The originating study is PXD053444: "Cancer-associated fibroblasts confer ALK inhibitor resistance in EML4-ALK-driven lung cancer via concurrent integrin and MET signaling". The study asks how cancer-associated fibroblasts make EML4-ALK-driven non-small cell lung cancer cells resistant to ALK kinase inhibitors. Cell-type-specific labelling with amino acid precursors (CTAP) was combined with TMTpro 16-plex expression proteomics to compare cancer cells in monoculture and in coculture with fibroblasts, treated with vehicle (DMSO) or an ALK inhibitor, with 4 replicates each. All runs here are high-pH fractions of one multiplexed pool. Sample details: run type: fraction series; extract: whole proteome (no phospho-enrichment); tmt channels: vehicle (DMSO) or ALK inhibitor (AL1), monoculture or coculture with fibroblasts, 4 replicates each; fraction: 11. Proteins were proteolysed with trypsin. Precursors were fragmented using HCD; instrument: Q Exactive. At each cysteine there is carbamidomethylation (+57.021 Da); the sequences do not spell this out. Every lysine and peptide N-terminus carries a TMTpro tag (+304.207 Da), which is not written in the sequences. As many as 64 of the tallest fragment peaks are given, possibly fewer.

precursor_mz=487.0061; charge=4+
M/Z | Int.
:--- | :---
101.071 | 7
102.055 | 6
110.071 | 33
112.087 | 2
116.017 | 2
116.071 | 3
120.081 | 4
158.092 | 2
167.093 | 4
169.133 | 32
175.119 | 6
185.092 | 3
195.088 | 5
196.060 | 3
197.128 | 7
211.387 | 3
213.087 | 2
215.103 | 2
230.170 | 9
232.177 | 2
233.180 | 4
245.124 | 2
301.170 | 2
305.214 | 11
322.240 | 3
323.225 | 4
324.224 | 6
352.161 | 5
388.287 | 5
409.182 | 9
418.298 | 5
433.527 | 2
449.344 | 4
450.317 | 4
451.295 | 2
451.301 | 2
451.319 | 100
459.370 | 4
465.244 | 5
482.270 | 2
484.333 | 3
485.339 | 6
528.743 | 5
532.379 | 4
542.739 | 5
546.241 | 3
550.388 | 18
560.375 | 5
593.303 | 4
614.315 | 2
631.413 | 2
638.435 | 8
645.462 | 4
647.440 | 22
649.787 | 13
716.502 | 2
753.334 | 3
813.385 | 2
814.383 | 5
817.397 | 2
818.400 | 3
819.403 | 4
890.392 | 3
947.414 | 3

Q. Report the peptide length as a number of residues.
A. 11 residues.

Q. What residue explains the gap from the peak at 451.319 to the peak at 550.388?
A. The two peaks differ by 99.069; this matches valine (V), residue mass 99.068.

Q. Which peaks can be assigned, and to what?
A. 101.071 (Q immonium); 110.071 (H immonium); 167.093 (int HG-CO); 169.133 (int PV-CO); 185.092 (int DP-CO); 195.088 (int HG); 197.128 (int PV); 213.087 (int DP); 215.103 (int VD); 305.214 (intact tag); 324.224 (y3^2+); 352.161 (int HVD); 409.182 (int GHVD); 433.527 (b8^3+); 451.319 (y1); 465.244 (b1); 532.379 (y2-H2O); 542.739 (b6^2+); 550.388 (y2); 593.303 (b2); 647.440 (y3); 649.787 (b8^2+); 753.334 (b3); 890.392 (b4); 947.414 (b5)

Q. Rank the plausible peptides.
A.
* CQCHGHVDPVK, very high, 99%